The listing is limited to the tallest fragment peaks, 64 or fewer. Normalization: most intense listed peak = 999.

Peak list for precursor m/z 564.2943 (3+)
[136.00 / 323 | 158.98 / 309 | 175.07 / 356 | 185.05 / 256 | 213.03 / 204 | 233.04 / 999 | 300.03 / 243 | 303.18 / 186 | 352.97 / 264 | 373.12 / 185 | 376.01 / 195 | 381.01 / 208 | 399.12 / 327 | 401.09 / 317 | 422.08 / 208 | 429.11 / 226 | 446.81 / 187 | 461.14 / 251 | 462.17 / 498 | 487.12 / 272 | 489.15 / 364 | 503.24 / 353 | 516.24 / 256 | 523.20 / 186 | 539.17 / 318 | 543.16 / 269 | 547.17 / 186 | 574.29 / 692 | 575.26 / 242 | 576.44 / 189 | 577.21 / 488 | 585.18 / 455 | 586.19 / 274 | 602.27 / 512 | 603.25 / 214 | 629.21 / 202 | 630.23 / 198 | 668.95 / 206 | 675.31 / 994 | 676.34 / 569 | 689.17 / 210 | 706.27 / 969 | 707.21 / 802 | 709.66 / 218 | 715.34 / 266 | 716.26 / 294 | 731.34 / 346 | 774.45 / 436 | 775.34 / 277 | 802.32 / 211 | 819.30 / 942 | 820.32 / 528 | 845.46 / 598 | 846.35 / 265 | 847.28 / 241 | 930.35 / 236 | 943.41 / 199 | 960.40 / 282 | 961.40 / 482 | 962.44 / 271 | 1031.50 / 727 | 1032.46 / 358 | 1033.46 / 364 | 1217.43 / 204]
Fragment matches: 175.07 y1, 376.01 b3, 401.09 b7²⁺, 461.14 a4, 462.17 y4, 489.15 b4, 577.21 y5, 602.27 b5, 603.25 b5+i, 689.17 y6-NH3, 706.27 y6, 715.34 b13²⁺, 802.32 y7-NH3, 819.30 y7, 820.32 y7+i, 943.41 y9-H2O, 961.40 y9, 962.44 y9+i
ID: VM[Oxidation]ELLQAAIEDTVSR (prob. 0.99)
Modified residues: oxidation on M2
Elemental formula: C71H123N19O26S
Bond coverage: 11 of 14
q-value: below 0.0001
Source protein: Carbohydrate-selective porin OprB (Tery_1234, Q116J0)
Organism: Trichodesmium erythraeum

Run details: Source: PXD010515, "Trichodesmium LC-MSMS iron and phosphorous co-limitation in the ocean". The sample was sourced from Trichodesmium erythraeum IMS101. Sample details: strain: IMS101. Enzymatic digestion was performed using trypsin. Acquisition was done on Orbitrap Fusion. Fragment m/z values are accurate only to about 0.5.